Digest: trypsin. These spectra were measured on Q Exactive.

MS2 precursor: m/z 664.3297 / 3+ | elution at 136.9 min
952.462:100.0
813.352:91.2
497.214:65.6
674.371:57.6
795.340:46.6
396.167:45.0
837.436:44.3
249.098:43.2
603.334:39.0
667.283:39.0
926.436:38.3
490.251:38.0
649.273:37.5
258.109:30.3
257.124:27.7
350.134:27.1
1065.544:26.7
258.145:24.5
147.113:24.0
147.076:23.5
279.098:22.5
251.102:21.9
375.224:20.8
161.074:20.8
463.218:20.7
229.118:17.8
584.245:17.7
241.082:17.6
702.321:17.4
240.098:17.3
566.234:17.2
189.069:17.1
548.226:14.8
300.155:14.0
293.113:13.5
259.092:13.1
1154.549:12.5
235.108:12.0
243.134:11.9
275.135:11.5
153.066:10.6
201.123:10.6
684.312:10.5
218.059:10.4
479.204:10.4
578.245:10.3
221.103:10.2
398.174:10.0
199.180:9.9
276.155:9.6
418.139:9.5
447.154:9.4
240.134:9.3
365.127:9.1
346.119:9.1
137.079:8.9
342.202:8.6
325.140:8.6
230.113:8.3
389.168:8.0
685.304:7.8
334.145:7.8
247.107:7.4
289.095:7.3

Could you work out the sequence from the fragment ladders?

The precursor at m/z 664.3297, charge 3+, has a neutral mass of 1989.967 Da.

Here is the y series, read from the C-terminus and starting from water plus a proton (19.018):
y1 147.113: +128.095 = K
y2 276.155: +129.042 = E
y3 375.224: +99.069 = V
y4 490.251: +115.027 = D
y5 603.334: +113.083 = L/I
y6 674.371: +71.037 = A
y7 837.436: +163.065 = Y
y8 952.462: +115.026 = D
y9 1065.544: +113.082 = L/I
What remains between the final y ion and the whole peptide (MH+)? 925.43 = an unread stretch

Stepping through the b ions from the N-terminus, beginning from a proton (1.007):
b2 249.098: +248.091 = a gap, perhaps M(+15.99) + T
b3 396.167: +147.069 = F
b4 497.214: +101.047 = T
b5 584.245: +87.031 = S
b7 813.352: +229.107 = a gap, perhaps Q + T
b8 926.436: +113.084 = L/I
b10 1154.549: +228.113 = a gap, perhaps D + L/I, or E + V, or M + P

Partial sequence: [248.091]FTS[229.107]LLDYALDVEK. I and L are not distinguished.

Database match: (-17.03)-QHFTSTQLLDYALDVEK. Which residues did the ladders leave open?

(-17.03)-QH weighs 248.091, for the gap of 248.091.
TQ weighs 229.106, for the gap of 229.107.
Its calculated mass is 1989.968 Da, and the precursor gives 1989.967.

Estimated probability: 99%
Peak identities: y1 147.11, LD-CO internal 201.12, a2 221.10, LD internal 229.12, TQ internal 230.11, YA internal 235.11, b2 249.10, DY-CO internal 251.10, y2-H2O 258.15, y2 276.16, DY internal 279.10, ALD internal 300.16, b6-H2O^2+ 334.15, LLD internal 342.20, DYA internal 350.13, y3 375.22, b3 396.17, b7-H2O^2+ 398.17, LDYA internal 463.22, b4-H2O 479.20, y4 490.25, b4 497.21, b5-H2O 566.23, b5 584.25, y5 603.33, b6-H2O 667.28, y6 674.37, b7-H2O 795.34, b7 813.35, y7 837.44, b8 926.44, y8 952.46, y9 1065.54, b10 1154.55